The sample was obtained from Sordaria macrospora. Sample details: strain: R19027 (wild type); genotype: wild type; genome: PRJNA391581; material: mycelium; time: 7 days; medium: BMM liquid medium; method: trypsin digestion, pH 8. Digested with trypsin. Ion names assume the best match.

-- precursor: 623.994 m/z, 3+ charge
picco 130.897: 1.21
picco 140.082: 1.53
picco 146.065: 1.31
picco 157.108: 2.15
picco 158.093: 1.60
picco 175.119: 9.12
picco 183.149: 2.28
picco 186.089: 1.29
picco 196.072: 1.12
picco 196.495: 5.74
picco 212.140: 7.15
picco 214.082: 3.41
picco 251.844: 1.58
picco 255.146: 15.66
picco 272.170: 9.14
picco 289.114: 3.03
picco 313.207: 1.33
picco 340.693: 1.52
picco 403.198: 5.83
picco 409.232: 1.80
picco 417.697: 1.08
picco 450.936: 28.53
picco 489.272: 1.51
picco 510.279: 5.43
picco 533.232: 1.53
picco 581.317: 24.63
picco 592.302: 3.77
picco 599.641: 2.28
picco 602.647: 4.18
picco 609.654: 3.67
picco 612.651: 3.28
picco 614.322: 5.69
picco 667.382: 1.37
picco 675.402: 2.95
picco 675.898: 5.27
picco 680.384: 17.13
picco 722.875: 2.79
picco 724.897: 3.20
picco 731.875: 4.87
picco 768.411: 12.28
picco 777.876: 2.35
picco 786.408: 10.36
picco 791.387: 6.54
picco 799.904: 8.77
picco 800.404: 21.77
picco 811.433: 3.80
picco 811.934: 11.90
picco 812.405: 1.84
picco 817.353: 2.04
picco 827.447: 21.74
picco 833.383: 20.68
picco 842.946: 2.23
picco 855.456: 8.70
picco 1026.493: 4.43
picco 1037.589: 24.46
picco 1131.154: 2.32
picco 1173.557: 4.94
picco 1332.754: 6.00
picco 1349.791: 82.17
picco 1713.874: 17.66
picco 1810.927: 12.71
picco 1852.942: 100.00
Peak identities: 175.119 [y1], 272.170 [y2], 409.232 [y3], 510.279 [y4], 581.317 [y5], 680.384 [y6], 340.693 [y6 2+], 827.447 [y7], 1037.589 [y9], 1349.791 [y11], 675.402 [y11 2+], 833.383 [b8], 799.904 [b15 2+], 157.108 [y1-H2O], 158.093 [y1-NH3], 255.146 [y2-NH3], 1332.754 [y11-NH3], 811.433 [y14-NH3 2+], 214.082 [b3-H2O], 1026.493 [b10-NH3], 1173.557 [b11-NH3], 722.875 [b14-NH3 2+], 791.387 [b15-NH3 2+], 313.207 [int. RR]
Assignment: GSSSSDRRPIFVATHPR
Match confidence: very strong, 99%
Could also be: none in contention
Monoisotopic mass: 1868.9605 Da
Share of listed intensity explained: 48%
Protein match: P-loop containing nucleoside triphosphate hydrolase protein (SMACR_08099, A0A8S8ZKT5)
Protein's organism: Sordaria macrospora
Observed mass: 1868.960 Da
Residues whose order the peaks leave open: G1-D6, P9-I10